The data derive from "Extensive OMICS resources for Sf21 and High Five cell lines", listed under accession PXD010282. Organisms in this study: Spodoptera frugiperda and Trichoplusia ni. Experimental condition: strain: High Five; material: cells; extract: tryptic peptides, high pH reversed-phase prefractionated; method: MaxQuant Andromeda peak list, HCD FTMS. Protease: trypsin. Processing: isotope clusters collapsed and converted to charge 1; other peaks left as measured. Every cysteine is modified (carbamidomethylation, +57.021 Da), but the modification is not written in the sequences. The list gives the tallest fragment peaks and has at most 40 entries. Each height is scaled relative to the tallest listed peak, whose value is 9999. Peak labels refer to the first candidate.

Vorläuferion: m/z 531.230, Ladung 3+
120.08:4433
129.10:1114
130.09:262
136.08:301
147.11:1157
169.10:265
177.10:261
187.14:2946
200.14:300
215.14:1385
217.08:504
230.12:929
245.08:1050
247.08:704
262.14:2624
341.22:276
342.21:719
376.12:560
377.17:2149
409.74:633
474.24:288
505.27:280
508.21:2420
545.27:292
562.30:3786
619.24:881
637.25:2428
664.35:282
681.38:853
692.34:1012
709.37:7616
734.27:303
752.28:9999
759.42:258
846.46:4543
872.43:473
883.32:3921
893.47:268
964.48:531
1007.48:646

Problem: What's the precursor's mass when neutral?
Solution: Neutral mass: 1590.668 Da; formula: (m/z − 1.00728) × 3.

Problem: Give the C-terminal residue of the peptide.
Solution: Lysine (K)

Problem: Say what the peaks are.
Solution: 147.11 is y1 +K; 262.14 is y2 +D; 377.17 is y3 +D; 508.21 is y4 +M; 637.25 is y5 +E; 752.28 is y6 +D; 883.32 is y7 +M; 342.21 is b3 +KNV; 505.27 is b4 +Y; 562.30 is b5 +G; 709.37 is b6 +F; 129.10 is y1-18; 130.09 is y1-17; 619.24 is y5-18; 734.27 is y6-18; 545.27 is b5-17; 692.34 is b6-17; 681.38 is a6; 217.08 is internal DE-28; 245.08 is internal DE; 247.08 is internal MD; 376.12 is internal MDE; 120.08 is imm(F); 136.08 is imm(Y)

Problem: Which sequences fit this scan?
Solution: KNVYGFMDEMDDK
ID confidence: very strong

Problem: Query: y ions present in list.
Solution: y1, y2, y3, y4, y5, y6 and y7.

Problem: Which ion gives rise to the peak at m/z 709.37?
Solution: The peak at m/z 709.37 is the ion b6, which here means the first 6 residues (KNVYGF), charge 1+.